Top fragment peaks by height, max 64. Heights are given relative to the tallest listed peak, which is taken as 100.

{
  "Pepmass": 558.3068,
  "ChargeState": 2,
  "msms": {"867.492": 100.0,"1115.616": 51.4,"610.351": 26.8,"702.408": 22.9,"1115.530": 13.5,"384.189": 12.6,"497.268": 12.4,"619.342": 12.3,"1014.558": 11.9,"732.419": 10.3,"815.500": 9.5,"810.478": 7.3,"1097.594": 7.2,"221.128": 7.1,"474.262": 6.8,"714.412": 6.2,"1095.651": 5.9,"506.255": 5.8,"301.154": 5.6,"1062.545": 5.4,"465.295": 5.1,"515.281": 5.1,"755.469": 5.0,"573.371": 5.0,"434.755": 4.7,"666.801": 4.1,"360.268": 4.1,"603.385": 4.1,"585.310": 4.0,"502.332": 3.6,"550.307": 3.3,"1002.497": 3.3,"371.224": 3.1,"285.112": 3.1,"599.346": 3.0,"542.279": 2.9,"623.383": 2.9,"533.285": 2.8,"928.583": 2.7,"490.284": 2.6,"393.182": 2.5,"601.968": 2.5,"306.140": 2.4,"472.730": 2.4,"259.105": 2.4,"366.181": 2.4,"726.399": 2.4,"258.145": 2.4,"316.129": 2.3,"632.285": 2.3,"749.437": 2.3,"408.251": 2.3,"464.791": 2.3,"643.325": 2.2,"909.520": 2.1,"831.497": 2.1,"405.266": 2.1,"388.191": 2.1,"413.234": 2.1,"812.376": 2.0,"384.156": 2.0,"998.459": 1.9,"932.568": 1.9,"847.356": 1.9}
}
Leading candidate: TFGK[+72.0211]LLVEH (0.90)
Elemental formula: C52H82N12O15 | Theoretical neutral mass: 1114.6023 Da | Explained intensity: 47% | Observed mass: 1114.599 Da | Specificity: one end was not made by the enzyme | Order taken from the database: E8-H9
Peak assignments: 221.128: a2, 258.145: int. GK[+72.0211], 306.140: b3, 366.181: y3-18, 384.189: y3, 497.268: y4, 506.255: b4, 610.351: y5, 619.342: b5, 714.412: b6-18, 732.419: b6, 810.478: y6, 831.497: b7, 867.492: y7, 1014.558: y8

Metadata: Species sampled: Mus musculus. Recorded for this sample: material: kidney. Proteolysis: trypsin. The spectra were recorded on timsTOF Pro. Fragments with a clear isotope pattern were recalculated as singly charged ions.